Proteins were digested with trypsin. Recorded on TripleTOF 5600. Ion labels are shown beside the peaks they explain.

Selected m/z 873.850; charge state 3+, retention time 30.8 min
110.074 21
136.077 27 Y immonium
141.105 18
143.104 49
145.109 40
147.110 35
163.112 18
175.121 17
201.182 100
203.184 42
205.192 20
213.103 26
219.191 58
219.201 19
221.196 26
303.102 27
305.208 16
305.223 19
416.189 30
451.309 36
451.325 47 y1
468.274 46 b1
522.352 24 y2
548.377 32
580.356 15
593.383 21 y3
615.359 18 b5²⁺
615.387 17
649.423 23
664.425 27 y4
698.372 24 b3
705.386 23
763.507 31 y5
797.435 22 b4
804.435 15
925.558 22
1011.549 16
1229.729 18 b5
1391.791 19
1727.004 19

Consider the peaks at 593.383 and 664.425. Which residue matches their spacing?
With a residue mass of 71.037, alanine (A) matches the gap of 71.042.

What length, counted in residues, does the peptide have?
Number of residues: 16.

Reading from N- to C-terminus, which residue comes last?
Lysine, symbol K.

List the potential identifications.
[iTRAQ8plex]-YTEVK[iTRAQ8plex]PALTNMVAAAK[iTRAQ8plex]
How sure: very strong, 99%

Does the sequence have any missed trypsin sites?
None were missed.

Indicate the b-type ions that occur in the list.
b1, b3, b4 and b5.